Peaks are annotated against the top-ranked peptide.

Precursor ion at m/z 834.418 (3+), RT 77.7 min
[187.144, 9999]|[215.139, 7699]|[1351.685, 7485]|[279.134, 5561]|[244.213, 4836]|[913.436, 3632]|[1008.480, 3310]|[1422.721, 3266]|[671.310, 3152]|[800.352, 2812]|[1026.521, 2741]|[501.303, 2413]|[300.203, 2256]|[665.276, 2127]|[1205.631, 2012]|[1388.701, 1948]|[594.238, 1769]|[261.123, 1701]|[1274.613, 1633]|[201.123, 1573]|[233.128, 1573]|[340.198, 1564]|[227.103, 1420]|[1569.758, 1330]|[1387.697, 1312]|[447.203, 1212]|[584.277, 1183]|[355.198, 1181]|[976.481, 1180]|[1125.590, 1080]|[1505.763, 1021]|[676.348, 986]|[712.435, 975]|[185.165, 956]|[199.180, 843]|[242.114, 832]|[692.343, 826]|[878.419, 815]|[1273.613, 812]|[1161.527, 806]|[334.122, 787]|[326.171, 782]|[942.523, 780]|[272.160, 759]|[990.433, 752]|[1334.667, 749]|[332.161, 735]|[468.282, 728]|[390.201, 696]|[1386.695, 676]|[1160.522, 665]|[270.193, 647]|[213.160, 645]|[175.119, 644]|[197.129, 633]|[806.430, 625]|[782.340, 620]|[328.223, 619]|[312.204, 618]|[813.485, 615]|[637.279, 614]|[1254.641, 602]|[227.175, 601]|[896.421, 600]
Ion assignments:
390.201 y3 +NEK
584.277 y5 +GH
671.310 y6 +S
800.352 y7 +E
913.436 y8 +L
1026.521 y9 +I
1125.590 y10 +V
1254.641 y11 +E
1351.685 y12 +P
676.348 y12^2
1422.721 y13 +A
1569.758 y14 +M(ox)
878.419 y15^2 +W
1008.480 y17^2 +PY
215.139 b2 +TL
328.223 b3 +I
782.340 y7-H2O
1334.667 y12-NH3
1505.763 y14-CH4SO
976.481 y17-CH4SO^2
197.129 b2-H2O
468.282 b5-H2O
187.144 a2
185.165 internal VI-CO
199.180 internal LI-CO
213.160 internal VI
227.103 internal PE
227.175 internal LI
233.128 internal PY-CO
261.123 internal PY
272.160 internal IGT
326.171 internal PEV
334.122 internal WM(ox)
447.203 internal PYW
594.238 internal PYWM(ox)
665.276 internal PYWM(ox)A
Possible sequences:
  TLIGTPYWM(ox)APEVILESGHNEK (confidence 99%)
Monoisotopic mass: 2500.2308 Da
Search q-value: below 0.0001
From protein: non-specific serine/threonine protein kinase (EHI_156670, C4MB14)
Neutral mass: 2500.232 Da
Order not shown by the fragments: T1-L2, G4-T5, P6-Y7, G18-H19, N20-K22

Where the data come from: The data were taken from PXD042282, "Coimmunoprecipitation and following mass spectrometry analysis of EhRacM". Biological source: Entamoeba histolytica HM-1:IMSS. The sample: strain: HM-1:IMSS; material: trophozoites; genotype: empty vector (pEhEx-HA mock); treatment: DSP crosslinking; medium: BIS medium; extract: anti-HA co-immunoprecipitation eluate. The peptides result from digestion with trypsin. Instrument of acquisition: Orbitrap Fusion Lumos.